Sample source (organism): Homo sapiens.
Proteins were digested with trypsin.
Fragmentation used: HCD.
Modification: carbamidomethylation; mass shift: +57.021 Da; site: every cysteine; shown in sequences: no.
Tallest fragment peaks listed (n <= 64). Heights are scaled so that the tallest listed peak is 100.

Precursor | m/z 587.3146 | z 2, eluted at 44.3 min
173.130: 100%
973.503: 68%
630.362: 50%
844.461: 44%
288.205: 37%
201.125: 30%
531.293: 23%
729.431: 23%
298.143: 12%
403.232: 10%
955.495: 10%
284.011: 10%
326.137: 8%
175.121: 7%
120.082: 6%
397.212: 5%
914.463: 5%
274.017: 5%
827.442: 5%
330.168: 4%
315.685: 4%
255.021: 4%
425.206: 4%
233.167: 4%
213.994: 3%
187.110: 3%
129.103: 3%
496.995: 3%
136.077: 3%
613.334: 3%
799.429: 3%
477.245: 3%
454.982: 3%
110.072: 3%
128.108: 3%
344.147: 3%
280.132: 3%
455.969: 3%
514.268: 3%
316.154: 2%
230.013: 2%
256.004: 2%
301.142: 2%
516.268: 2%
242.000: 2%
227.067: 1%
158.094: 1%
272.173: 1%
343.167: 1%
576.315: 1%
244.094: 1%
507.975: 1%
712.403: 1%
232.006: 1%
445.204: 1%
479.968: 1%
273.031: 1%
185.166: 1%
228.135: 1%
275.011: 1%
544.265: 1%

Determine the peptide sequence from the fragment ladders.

Precursor record: m/z 587.3146 | charge 2+ | neutral mass 1172.615 Da.

y ladder as read from the C-terminus, with water plus a proton (19.018) as the base:
y1 175.121: +156.103 = R
y2 288.205: +113.084 = L/I
y3 403.232: +115.027 = D
y4 531.293: +128.061 = Q
y5 630.362: +99.069 = V
y6 729.431: +99.069 = V
y7 844.461: +115.030 = possibly D
y8 973.503: +129.042 = E
From: last y ion; to: whole peptide (MH+); difference: 200.12 = tentatively L/I + S, or T + V, order unknown

b series (read from the N-terminus; start 1.007, a proton):
b2 201.125: +200.118 = tentatively L/I + S, or T + V, order unknown
b3 330.168: +129.043 = E
b5 544.265: +214.097 = tentatively D + V, order unknown

So far the sequence reads <200.118>E<115.030>VVQDLR, with masses in place of the unread parts. Read L as L or I.

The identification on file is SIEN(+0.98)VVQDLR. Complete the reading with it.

- SI: calculated 200.116, observed 200.118
- N(+0.98): calculated 115.027, observed 115.030
Calculated mass 1172.604 Da; observed 1172.615 Da.

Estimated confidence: firm
Fragment ions: [(158.094, "y1-NH3"), (173.130, "a2"), (175.121, "y1"), (201.125, "b2"), (228.135, "VQ internal"), (244.094, "QD internal"), (288.205, "y2"), (315.685, "y5^2"), (326.137, "EN(+0.98)V-H2O internal"), (330.168, "b3"), (344.147, "EN(+0.98)V internal"), (403.232, "y3"), (514.268, "y4-NH3"), (516.268, "a5"), (531.293, "y4"), (544.265, "b5"), (613.334, "y5-NH3"), (630.362, "y5"), (712.403, "y6-NH3"), (729.431, "y6"), (844.461, "y7"), (955.495, "y8-H2O"), (973.503, "y8")]